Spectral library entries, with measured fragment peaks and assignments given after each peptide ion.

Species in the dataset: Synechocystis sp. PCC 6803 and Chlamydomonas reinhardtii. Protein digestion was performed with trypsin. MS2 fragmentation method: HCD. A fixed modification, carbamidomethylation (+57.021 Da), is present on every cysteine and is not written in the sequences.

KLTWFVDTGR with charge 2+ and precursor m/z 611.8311
129.1021[591]; 136.6287[58]; 175.1181[117] <y1>;
201.3091[78]; 226.2750[999]; 242.1857[133] <b2>;
281.1975[59]; 333.1874[334] <y3>; 547.2831[139] <y5>;
595.2275[172]; 664.6829[71]; 680.3378[62];
687.4902[70]; 694.3488[342] <y6>; 880.4304[402] <y7>;
910.9130[67]; 981.4740[671] <y8>; 1094.5609[329] <y9>
Certainty: confident, 99%

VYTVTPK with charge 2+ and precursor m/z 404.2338
120.0809[33]; 123.2601[32]; 129.1022[105] <y1-H2O>;
134.0997[31]; 136.0756[999] <immonium Y>; 142.1346[29];
147.1125[109] <y1>; 173.1284[40] <internal-TV-CO>; 201.1236[307] <internal-TV>;
209.2720[33]; 225.0673[32]; 226.1550[86] <y2-H2O>;
226.2621[69]; 226.2771[401]; 229.1181[45];
235.1441[574] <a2>; 244.1653[706] <y2>; 263.1392[55] <b2>;
265.1189[46] <internal-YT>; 301.1866[68]; 327.2028[35] <y3-H2O>;
345.2130[260] <y3>; 384.6049[30]; 387.7580[31];
415.2310[39]; 444.2820[51] <y4>; 447.2252[39];
481.1117[34]; 486.3884[34]; 514.3014[38];
527.3160[64] <y5-H2O>; 545.3287[511] <y5>; 553.7196[35];
570.3166[37]; 578.2957[67]; 644.0252[38];
690.3786[160] <y6-H2O>; 708.3907[296] <y6>
Certainty: confident, 99%

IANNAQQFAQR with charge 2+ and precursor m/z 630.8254
157.1327[210] <a2>; 175.1183[135] <y1>; 196.3138[109];
208.0211[102]; 211.2934[100]; 226.2712[999];
230.8458[110]; 265.0604[93]; 299.1720[139] <b3>;
303.1771[106] <y2>; 360.4083[107]; 374.2121[209] <y3>;
395.4943[108]; 521.2808[261] <y4>; 649.3415[339] <y5>;
777.3987[426] <y6>; 848.4375[540] <y7>; 962.4758[219] <y8>;
1059.4915[155] <y9-NH3>; 1073.7186[104]; 1076.5231[358] <y9>;
1087.4811[123]; 1246.7714[120]
Certainty: confident, 99%

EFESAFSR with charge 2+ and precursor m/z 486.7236
120.0801[630] <immonium F>; 133.4308[123]; 186.0900[145];
202.4541[128]; 216.6568[120]; 226.2677[900];
226.2838[659]; 231.1125[729]; 240.0596[128];
249.1226[422] <a2>; 259.1076[317] <b2-H2O>; 262.1508[285] <y2>;
392.1910[140] <y3-NH3>; 409.2180[320] <y3>; 417.8481[130];
441.6780[147]; 480.2532[315] <y4>; 555.0087[133];
567.2844[999] <y5>; 595.0302[123]; 678.3193[252] <y6-H2O>;
696.3289[620] <y6>
Certainty: confident, 99%

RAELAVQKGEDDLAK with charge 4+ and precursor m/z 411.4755
122.5961[61]; 129.1018[516] <y1-H2O>; 130.0862[115] <y1-NH3>;
136.0756[123]; 141.8221[66]; 143.1176[180];
147.1126[304] <y1>; 165.8759[74]; 173.5062[71];
179.8565[82]; 218.1496[116] <y2>; 226.2713[903];
226.2866[97]; 228.1329[96] <internal-VQ>; 228.1451[162] <b2>;
239.1501[203]; 240.1331[121]; 328.3582[67];
329.1918[211] <a3>; 357.1879[999] <b3>; 416.2615[71];
438.2276[80] <y8++>; 442.2765[185] <a4>; 470.2723[716] <b4>;
493.2518[345] <y9-H2O++>; 493.7448[544] <y9-NH3++>; 502.7511[70];
513.3117[172] <a5>; 541.3074[436] <b5>; 551.7896[128] <y10++>;
561.2866[73] <y5>; 673.2009[76]; 717.1399[74];
747.3467[401] <y7>; 875.4456[378] <y8>; 915.5668[80];
1354.0282[90]
Certainty: confident, 99%